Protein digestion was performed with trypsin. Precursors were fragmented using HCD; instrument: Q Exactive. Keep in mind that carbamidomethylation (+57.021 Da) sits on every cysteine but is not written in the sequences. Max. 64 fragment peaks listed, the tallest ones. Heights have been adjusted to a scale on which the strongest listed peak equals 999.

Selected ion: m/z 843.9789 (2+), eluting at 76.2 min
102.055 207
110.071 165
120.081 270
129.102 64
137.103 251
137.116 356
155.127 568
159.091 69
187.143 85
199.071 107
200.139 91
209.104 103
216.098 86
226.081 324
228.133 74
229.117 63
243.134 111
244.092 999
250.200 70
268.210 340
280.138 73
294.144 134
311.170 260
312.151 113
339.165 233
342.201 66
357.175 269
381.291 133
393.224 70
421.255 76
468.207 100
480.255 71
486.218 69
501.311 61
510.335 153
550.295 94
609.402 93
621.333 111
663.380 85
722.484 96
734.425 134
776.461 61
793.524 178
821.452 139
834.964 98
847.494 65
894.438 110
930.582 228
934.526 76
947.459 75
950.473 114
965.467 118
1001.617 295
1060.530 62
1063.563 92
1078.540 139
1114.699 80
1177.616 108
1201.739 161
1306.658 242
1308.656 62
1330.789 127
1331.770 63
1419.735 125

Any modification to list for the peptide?
Yes - a heavy SILAC label on K15.

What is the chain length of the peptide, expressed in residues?
Number of residues: 15.

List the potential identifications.
ENIESLAHALVEIIK[+8.0142]
Estimated confidence: almost certain
Next best: n/a

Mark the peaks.
a1 at 102.055, immonium H at 110.071, y1-H2O at 137.116, y1 at 155.127, NI-CO internal at 200.139, AH internal at 209.104, a2 at 216.098, b2-H2O at 226.081, NI internal at 228.133, VE internal at 229.117, IE internal at 243.134, b2 at 244.092, y2-H2O at 250.200, y2 at 268.210, AHA internal at 280.138, b3-H2O at 339.165, LVE internal at 342.201, b3 at 357.175, y3 at 381.291, LAHA internal at 393.224, HALV internal at 421.255, b4-H2O at 468.207, b4 at 486.218, y9 2+ at 501.311, y4 at 510.335, y5 at 609.402, y6 at 722.484, y7 at 793.524, precursor-H2O 2+ at 834.964, b8 at 894.438, y8 at 930.582, b9-H2O at 947.459, b9 at 965.467, y9 at 1001.617, b10-H2O at 1060.530, b10 at 1078.540, y10 at 1114.699, b11 at 1177.616, y11 at 1201.739, b12 at 1306.658, y12 at 1330.789, b13 at 1419.735

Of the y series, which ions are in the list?
y1, y2, y3, y4, y5, y6, y7, y8, y9, y10, y11 and y12.

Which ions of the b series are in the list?
b2, b3, b4, b8, b9, b10, b11, b12 and b13.

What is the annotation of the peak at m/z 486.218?
The m/z 486.218 peak is b4, meaning the first 4 residues (ENIE), charge 1+.

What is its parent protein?
DNA repair protein RAD50 (RAD50, Q92878), residues 1240 to 1254.